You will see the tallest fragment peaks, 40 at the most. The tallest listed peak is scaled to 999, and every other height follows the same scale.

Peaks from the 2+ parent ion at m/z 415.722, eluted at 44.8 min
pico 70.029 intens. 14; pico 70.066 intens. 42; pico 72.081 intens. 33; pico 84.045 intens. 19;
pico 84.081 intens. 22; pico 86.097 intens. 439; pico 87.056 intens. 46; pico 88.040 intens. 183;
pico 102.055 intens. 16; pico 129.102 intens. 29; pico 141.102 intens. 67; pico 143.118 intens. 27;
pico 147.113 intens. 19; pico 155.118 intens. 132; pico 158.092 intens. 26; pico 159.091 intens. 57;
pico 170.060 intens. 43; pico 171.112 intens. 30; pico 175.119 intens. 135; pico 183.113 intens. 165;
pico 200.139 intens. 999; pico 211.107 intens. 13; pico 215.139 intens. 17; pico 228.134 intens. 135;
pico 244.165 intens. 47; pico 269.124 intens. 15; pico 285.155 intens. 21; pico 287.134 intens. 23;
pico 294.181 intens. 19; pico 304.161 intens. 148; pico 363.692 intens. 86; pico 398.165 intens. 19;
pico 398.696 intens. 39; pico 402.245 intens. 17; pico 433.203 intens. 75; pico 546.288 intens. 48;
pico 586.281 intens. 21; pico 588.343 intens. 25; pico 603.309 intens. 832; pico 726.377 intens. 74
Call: NIGIEER
Certainty: 99%
Mods: none
Molecular formula: C34H59N11O13
Theoretical neutral mass: 829.4294 Da
Intensity explained: 72%
Bond coverage: 5 of 6
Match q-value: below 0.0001
Precursor neutral mass: 829.429 Da
Order not fixed by the main ion series: N1-I2
Assigned peaks:
pico 70.029 intens. 14 [?]; pico 70.066 intens. 42 [?]; pico 72.081 intens. 33 [?]; pico 84.045 intens. 19 [imm(E-H2O)];
pico 84.081 intens. 22 [?]; pico 86.097 intens. 439 [imm(L/I)]; pico 87.056 intens. 46 [a1]; pico 88.040 intens. 183 [?];
pico 102.055 intens. 16 [imm(E)]; pico 129.102 intens. 29 [?]; pico 141.102 intens. 67 [?]; pico 143.118 intens. 27 [int IG-CO];
pico 147.113 intens. 19 [?]; pico 155.118 intens. 132 [?]; pico 158.092 intens. 26 [y1-NH3]; pico 159.091 intens. 57 [?];
pico 170.060 intens. 43 [?]; pico 171.112 intens. 30 [int IG]; pico 175.119 intens. 135 [y1]; pico 183.113 intens. 165 [?];
pico 200.139 intens. 999 [a2]; pico 211.107 intens. 13 [b2-NH3]; pico 215.139 intens. 17 [?]; pico 228.134 intens. 135 [b2];
pico 244.165 intens. 47 [?]; pico 269.124 intens. 15 [?]; pico 285.155 intens. 21 [b3]; pico 287.134 intens. 23 [y2-NH3];
pico 294.181 intens. 19 [?]; pico 304.161 intens. 148 [y2]; pico 363.692 intens. 86 [?]; pico 398.165 intens. 19 [?];
pico 398.696 intens. 39 [?]; pico 402.245 intens. 17 [?]; pico 433.203 intens. 75 [y3]; pico 546.288 intens. 48 [y4];
pico 586.281 intens. 21 [y5-NH3]; pico 588.343 intens. 25 [?]; pico 603.309 intens. 832 [y5]; pico 726.377 intens. 74 [?]

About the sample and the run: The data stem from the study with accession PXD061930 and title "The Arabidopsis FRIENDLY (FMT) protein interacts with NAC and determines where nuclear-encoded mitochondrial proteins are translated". The sample is from Arabidopsis thaliana. Proteins were cut into peptides with trypsin. Source instrument: Q Exactive Plus.